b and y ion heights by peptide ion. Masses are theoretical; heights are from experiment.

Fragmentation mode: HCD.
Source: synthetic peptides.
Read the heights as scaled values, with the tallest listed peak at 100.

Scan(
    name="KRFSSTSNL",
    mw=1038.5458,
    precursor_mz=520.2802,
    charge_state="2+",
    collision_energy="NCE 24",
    mz=[132.102, 246.145, 285.203, 333.177, 354.195, 397.711, 434.225, 454.733, 519.304, 606.336, 707.383, 755.357, 794.416, 908.458, 911.458],
    int=[10, 28, 5, 9, 1, 10, 3, 100, 5, 7, 16, 4, 31, 17, 6],
    ion=["y1", "y2", "b2", "y3", "b6^2", "b7^2", "y4", "b8^2", "b4", "b5", "b6", "y7", "b7", "b8", "y8"]
)

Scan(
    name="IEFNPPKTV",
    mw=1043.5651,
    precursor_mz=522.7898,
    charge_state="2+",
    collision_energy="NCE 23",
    mz=[118.086, 219.134, 243.134, 271.171, 328.192, 347.229, 390.202, 401.727, 413.727, 444.282, 464.250, 466.248, 504.245, 541.334, 601.298, 655.377, 698.351, 802.446, 826.446, 927.493, 931.488],
    int=[4, 10, 69, 2, 1, 2, 13, 16, 1, 7, 4, 2, 19, 100, 2, 24, 1, 67, 3, 5, 15],
    ion=["y1", "y2", "b2", "y5^2", "y6^2", "y3", "b3", "y7^2", "b7^2", "y4", "b8^2", "y8^2", "b4", "y5", "b5", "y6", "b6", "y7", "b7", "b8", "y8"]
)

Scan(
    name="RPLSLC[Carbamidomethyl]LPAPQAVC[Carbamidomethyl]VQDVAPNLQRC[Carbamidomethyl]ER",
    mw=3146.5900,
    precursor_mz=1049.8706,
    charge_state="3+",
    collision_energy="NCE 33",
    mz=[175.119, 364.200, 464.192, 504.787, 536.769, 572.288, 617.342, 621.822, 652.861, 679.336, 727.392, 743.365, 782.410, 792.899, 840.476, 872.914, 1008.566, 1070.523, 1072.532, 1154.568, 1242.637, 1403.783, 1905.967],
    int=[20, 2, 5, 3, 13, 10, 8, 100, 11, 5, 6, 3, 3, 5, 17, 3, 35, 5, 5, 7, 5, 7, 8],
    ion=["y1", "b6^2", "y3", "b9^2", "y8^2", "y9^2", "b11^2", "y10^2", "b12^2", "y11^2", "b6", "y12^2", "b14^2", "y13^2", "b7", "y14^2", "b9", "y18^2", "y8", "y20^2", "y10", "b13", "b17"]
)

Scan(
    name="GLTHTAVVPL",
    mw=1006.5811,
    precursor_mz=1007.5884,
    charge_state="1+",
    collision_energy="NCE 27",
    mz=[409.219, 510.267, 581.304, 680.373, 779.441],
    int=[10, 19, 25, 69, 100],
    ion=["b4", "b5", "b6", "b7", "b8"]
)

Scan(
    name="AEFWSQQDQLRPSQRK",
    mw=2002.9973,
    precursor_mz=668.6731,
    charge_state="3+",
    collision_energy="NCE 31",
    mz=[147.113, 201.087, 348.155, 386.233, 431.272, 506.804, 534.235, 564.318, 615.357, 621.267, 628.347, 692.376, 735.892, 828.932, 902.466, 966.987, 1012.601],
    int=[3, 33, 10, 1, 1, 19, 2, 9, 6, 1, 16, 19, 100, 49, 28, 1, 1],
    ion=["y1", "b2", "b3", "y6^2", "y3", "y8^2", "b4", "y9^2", "y5", "b5", "y10^2", "y11^2", "y12^2", "y13^2", "y14^2", "y15^2", "y8"]
)

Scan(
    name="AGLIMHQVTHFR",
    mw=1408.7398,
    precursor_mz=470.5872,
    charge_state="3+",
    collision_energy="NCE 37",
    mz=[129.066, 175.119, 230.127, 242.150, 280.651, 322.187, 394.214, 459.246, 462.744, 528.264, 560.294, 584.806, 623.333, 641.348, 659.362, 669.859, 751.392, 787.421, 924.480, 1055.520, 1168.604],
    int=[10, 26, 5, 15, 1, 17, 2, 20, 66, 18, 43, 7, 2, 4, 61, 4, 3, 100, 38, 17, 1],
    ion=["b2", "y1", "y3^2", "b3", "y4^2", "y2", "y6^2", "y3", "y7^2", "y8^2", "y4", "y9^2", "b6", "y10^2", "y5", "y11^2", "b7", "y6", "y7", "y8", "y9"]
)